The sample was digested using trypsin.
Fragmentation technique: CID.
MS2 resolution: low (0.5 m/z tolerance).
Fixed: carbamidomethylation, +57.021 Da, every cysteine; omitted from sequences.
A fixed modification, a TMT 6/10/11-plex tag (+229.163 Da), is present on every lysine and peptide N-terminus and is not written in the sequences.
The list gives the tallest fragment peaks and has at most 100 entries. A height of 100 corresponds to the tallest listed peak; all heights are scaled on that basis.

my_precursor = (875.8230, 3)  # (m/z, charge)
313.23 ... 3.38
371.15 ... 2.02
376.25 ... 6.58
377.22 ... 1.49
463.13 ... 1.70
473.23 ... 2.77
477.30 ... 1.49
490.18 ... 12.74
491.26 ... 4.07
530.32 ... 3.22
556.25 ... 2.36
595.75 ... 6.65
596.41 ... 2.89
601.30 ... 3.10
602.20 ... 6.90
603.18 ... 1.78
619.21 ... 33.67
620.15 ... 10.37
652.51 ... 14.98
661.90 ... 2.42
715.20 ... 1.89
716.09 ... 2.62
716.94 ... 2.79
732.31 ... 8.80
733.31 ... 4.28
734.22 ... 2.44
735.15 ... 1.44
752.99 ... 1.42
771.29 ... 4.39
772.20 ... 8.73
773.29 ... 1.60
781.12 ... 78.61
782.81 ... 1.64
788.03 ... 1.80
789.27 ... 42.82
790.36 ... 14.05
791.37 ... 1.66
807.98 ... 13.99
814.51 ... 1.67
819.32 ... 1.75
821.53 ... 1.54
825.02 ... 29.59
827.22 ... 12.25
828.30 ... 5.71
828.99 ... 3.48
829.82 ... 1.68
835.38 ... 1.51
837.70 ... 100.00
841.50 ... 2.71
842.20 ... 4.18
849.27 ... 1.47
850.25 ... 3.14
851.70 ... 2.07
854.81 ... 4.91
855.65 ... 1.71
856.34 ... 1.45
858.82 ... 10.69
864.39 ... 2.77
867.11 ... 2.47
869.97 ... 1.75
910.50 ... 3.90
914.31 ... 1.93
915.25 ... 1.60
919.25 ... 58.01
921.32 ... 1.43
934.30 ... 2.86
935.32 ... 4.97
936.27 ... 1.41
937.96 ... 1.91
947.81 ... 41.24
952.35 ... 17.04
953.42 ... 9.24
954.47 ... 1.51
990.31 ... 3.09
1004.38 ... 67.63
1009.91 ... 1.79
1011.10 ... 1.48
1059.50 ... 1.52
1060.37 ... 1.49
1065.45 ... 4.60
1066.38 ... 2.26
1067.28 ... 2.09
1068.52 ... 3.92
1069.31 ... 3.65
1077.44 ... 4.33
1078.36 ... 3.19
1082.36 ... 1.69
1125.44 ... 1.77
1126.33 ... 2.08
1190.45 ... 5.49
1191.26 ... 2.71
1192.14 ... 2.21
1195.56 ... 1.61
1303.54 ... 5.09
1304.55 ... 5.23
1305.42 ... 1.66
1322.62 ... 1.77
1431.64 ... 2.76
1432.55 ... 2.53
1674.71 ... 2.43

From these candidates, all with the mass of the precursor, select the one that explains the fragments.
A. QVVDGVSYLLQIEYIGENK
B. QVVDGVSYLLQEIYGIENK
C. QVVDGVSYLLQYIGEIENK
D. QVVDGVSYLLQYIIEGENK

Which one? B, QVVDGVSYLLQEIYGIENK. Totals of matched b and y ions: 15 for A, 17 for B, 14 for C and 13 for D.

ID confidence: confident, 99%
Fragment matches: 376.25 (y(1) +K), 490.18 (y(2) +N), 619.21 (y(3) +E), 732.31 (y(4) +I), 789.27 (y(5) +G), 952.35 (y(6) +Y), 1065.45 (y(7) +I), 661.90 (y(9)++ +QE), 556.25 (b(3) +QVV), 827.22 (b(6) +DGV), 1077.44 (b(8) +SY), 1190.45 (b(9) +L), 595.75 (b(9)++), 1303.54 (b(10) +L), 652.51 (b(10)++), 1431.64 (b(11) +Q), 781.12 (b(12)++ +E), 837.70 (b(13)++ +I), 919.25 (b(14)++ +Y), 947.81 (b(15)++ +G), 1004.38 (b(16)++ +I), 1068.52 (b(17)++ +E), 473.23 (y(2)-NH3), 601.30 (y(3)-H2O), 602.20 (y(3)-NH3), 771.29 (y(5)-H2O), 934.30 (y(6)-H2O), 935.32 (y(6)-NH3), 1304.55 (y(9)-H2O), 772.20 (y(5)-NH3 or b(12)-H2O++), 377.22 (y(1) 13C), 491.26 (y(2) 13C), 603.18 (y(3)-NH3 13C), 620.15 (y(3) 13C), 733.31 (y(4) 13C), 790.36 (y(5) 13C), 936.27 (y(6)-NH3 13C), 953.42 (y(6) 13C), 1066.38 (y(7) 13C), 1078.36 (b(8) 13C), 1191.26 (b(9) 13C), 1305.42 (y(9)-H2O 13C), 1432.55 (b(11) 13C)